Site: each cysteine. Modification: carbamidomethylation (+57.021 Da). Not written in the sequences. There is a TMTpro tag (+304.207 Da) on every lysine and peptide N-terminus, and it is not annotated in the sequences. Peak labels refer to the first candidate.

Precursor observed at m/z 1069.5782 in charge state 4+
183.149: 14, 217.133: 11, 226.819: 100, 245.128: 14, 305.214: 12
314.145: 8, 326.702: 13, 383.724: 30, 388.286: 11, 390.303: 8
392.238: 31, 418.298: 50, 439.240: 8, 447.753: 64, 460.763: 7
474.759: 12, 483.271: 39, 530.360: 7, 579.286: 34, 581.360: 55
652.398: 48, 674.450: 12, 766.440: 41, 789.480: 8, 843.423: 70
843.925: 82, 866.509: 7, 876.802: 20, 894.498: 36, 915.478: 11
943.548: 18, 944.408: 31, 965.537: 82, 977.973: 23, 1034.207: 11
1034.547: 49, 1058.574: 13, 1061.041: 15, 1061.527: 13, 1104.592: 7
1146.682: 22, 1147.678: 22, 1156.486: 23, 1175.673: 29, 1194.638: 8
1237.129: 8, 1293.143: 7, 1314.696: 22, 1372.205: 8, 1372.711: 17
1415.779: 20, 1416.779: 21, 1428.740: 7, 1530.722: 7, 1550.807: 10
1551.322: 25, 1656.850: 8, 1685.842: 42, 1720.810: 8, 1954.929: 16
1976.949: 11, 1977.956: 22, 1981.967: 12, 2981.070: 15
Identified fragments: 217.133 -> PF-CO internal | 245.128 -> PF internal | 305.214 -> cleaved tag | 314.145 -> ANQ internal | 390.303 -> a1+ | 418.298 -> b1+ | 530.360 -> KP internal | 579.286 -> y4+ | 581.360 -> b2+ | 652.398 -> b3+ | 674.450 -> GALK internal | 766.440 -> b4+ | 843.423 -> y11++ | 843.925 -> y11++ 13C | 866.509 -> a5+ | 876.802 -> y18+++ | 894.498 -> b5+ | 944.408 -> y7+ | 965.537 -> b6+ | 977.973 -> y14++ | 1034.207 -> y22+++ | 1147.678 -> a8+ | 1156.486 -> y9+ | 1175.673 -> b8+ | 1314.696 -> y18++ | 1372.205 -> y19++ | 1372.711 -> y19++ 13C | 1428.740 -> y20++ | 1550.807 -> y22++ | 1685.842 -> y11+ | 1954.929 -> y14+
Candidates:
* LYANQAPIPFLN[Deamidated]GALKPGDPKPDYSDFQER (0.98)
PTMs: deamidation on N12 | Elemental formula: C178[13C]21H303N41[15N]6O56 | Calculated mass: 4274.2833 Da | Intensity explained: 57% | Backbone bonds with an ion: 15 of 29 | Protein match: Outer membrane beta-barrel domain-containing protein (Bd0828, Q6MPM0) | Location: 196-225 | Protein's organism: Bdellovibrio bacteriovorus | Measured neutral mass: 4274.284 Da | Order not shown by the fragments: P7-I8, P9-F10, G13-K16, P17-D19, P20-K21, P22-D23, Y24-D26, F27-R30

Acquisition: Digestion enzyme: trypsin. Data were collected on Orbitrap Fusion Lumos.